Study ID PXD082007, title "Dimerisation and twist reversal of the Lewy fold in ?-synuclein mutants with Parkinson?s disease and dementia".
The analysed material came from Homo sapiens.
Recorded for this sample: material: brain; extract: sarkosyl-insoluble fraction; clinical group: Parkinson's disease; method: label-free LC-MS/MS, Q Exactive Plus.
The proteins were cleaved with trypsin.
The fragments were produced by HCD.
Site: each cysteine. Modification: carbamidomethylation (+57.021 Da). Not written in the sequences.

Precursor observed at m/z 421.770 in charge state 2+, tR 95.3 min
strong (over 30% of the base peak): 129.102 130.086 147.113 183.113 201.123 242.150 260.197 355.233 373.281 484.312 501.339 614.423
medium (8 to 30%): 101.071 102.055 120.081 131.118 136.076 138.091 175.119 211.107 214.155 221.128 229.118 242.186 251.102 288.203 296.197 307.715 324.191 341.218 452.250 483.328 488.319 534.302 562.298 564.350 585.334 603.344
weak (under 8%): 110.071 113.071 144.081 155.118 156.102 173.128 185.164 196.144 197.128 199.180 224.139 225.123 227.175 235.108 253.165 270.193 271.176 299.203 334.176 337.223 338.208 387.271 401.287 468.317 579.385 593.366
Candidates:
  EVIQILK [0.85]
  EVIQLIK [0.15]
The sequence fits with Ile and with Leu.
Modifications: none | Matched intensity: 65% | Stretches of unproven order: E1-V2
Interpreted peaks for the first candidate: 147.113 (y1) | 260.197 (y2) | 373.281 (y3) | 501.339 (y4) | 614.423 (y5) | 307.715 (y5++) | 229.118 (b2) | 129.102 (y1-H2O) | 130.086 (y1-NH3) | 242.186 (y2-H2O) | 483.328 (y4-H2O) | 484.312 (y4-NH3) | 299.203 (y5-NH3++) | 211.107 (b2-H2O) | 324.191 (b3-H2O) | 452.250 (b4-H2O) | 102.055 (a1) | 201.123 (a2) | 199.180 (internal IL-CO) | 214.155 (internal IQ-CO) | 227.175 (internal IL) | 242.150 (internal IQ) | 341.218 (internal VIQ) | 355.233 (internal IQI) | 468.317 (internal IQIL) | 101.071 (immonium Q)
Probably mixed in: LRYEVDTVLR/3 at m/z 421.91, with 175.119 (y1) | 270.193 (b2) | 288.203 (y2) | 387.271 (y3) | 488.319 (y4) | 562.298 (b4) | 603.344 (y5)